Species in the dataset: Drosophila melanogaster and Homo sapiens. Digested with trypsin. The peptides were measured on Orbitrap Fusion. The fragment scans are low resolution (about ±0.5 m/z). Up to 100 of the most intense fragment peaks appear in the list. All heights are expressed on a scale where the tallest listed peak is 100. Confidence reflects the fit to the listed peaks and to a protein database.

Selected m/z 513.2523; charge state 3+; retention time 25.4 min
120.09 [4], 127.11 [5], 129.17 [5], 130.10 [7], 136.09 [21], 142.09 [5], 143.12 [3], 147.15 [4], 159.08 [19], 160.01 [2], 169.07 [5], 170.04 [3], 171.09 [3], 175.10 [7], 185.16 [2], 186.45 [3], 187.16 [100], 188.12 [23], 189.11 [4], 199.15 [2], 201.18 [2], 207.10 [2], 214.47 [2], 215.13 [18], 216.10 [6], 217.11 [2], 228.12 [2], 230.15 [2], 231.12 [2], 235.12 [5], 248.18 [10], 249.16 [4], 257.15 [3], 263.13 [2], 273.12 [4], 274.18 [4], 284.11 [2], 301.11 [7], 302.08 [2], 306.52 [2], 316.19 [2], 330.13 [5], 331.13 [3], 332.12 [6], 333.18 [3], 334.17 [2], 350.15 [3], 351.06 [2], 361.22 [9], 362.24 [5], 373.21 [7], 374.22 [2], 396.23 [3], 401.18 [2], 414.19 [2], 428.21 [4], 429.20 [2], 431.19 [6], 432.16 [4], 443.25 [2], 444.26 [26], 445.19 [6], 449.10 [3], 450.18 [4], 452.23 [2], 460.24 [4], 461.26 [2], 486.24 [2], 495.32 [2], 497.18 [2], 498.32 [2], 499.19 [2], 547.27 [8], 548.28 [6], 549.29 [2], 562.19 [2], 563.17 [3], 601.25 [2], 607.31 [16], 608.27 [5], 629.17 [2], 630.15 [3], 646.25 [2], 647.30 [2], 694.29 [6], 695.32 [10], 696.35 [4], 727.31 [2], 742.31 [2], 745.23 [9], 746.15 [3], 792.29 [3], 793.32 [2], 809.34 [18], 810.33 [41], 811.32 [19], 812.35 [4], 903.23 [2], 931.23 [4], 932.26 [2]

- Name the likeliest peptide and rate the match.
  {"HYLTDDWYAVVR": "99%"}

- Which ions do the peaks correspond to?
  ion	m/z
y3(2+)	187.16
y4	444.26
Imm-Y	136.09
Imm-W	159.08
y5	607.31
b6	745.23
y1	175.10
b2	301.11
y4 iso1	445.19
y5 iso1	608.27
y2	274.18
a2	273.12
b6 iso1	746.15
b5	630.15
y2-NH3	257.15
b3	414.19

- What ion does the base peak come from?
  The peak at m/z 187.16 belongs to y3(2+), i.e. the last 3 residues (VVR), charge 2+.

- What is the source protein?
  NuA4 complex subunit EAF3 homolog (MRG15, Q9Y0I1, Drosophila melanogaster), residues 266 to 277.

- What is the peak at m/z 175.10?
  m/z 175.10 is due to y1, that is, the last residue (R), charge 1+.